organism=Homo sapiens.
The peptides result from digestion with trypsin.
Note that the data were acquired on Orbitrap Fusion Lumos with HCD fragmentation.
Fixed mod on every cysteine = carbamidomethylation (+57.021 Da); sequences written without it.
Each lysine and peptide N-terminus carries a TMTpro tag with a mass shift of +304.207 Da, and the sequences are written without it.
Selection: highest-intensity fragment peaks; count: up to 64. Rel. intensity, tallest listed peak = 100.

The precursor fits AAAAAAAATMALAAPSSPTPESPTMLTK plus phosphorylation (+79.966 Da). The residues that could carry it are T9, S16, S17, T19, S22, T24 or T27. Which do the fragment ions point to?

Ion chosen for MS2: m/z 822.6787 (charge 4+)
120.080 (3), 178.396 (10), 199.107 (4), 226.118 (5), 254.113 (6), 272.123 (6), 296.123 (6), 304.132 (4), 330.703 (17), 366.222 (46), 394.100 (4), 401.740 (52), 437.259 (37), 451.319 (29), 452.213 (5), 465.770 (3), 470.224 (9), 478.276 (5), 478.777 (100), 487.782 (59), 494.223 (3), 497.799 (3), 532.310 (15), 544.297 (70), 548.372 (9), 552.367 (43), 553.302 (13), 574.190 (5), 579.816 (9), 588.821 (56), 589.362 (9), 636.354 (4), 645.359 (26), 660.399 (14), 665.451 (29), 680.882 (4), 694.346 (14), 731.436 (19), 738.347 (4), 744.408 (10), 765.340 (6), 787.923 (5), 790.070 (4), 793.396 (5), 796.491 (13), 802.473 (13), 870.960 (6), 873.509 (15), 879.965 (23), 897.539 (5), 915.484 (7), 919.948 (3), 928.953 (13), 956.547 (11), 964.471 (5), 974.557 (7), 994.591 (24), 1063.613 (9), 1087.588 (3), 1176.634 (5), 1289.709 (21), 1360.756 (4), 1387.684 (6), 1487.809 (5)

AAAAAAAATMALAAPSSPTPES[Phospho]PTMLTK, with S22 as the site. Agreement with y6 2+ at 497.799, y5 at 897.539 and y6 at 994.591 is found for S22 but not for T24. y9 2+ at 694.346 and y9 at 1387.684 can be explained by S22 but not by T19. Fits S22, not S17: y9 2+ at 694.346, y11 2+ at 793.396 and y9 at 1387.684.

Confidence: confident
Labelled peaks:
m/z 451.319: y1
m/z 552.367: y2
m/z 665.451: y3
m/z 796.491: y4
m/z 897.539: y5
m/z 994.591: y6
m/z 497.799: y6 2+
m/z 1387.684: y9
m/z 694.346: y9 2+
m/z 793.396: y11 2+
m/z 928.953: y14 2+
m/z 964.471: y15 2+
m/z 589.362: b4
m/z 660.399: b5
m/z 731.436: b6
m/z 802.473: b7
m/z 873.509: b8
m/z 974.557: b9
m/z 1176.634: b11
m/z 1289.709: b12
m/z 1360.756: b13
m/z 1063.613: y7-H3PO4
m/z 532.310: y7-H3PO4 2+
m/z 645.359: y9-H3PO4 2+
m/z 1487.809: y11-H3PO4
m/z 744.408: y11-H3PO4 2+
m/z 787.923: y12-H3PO4 2+
m/z 879.965: y14-H3PO4 2+
m/z 919.948: y14-H2O 2+
m/z 915.484: y15-H3PO4 2+
m/z 956.547: b9-H2O
m/z 1087.588: b10-H2O
m/z 199.107: int. PT
m/z 254.113: int. PSS-H2O
m/z 272.123: int. PSS
m/z 304.132: int. ATM
m/z 394.100: int. PES[Phospho]
m/z 470.224: int. PSSPT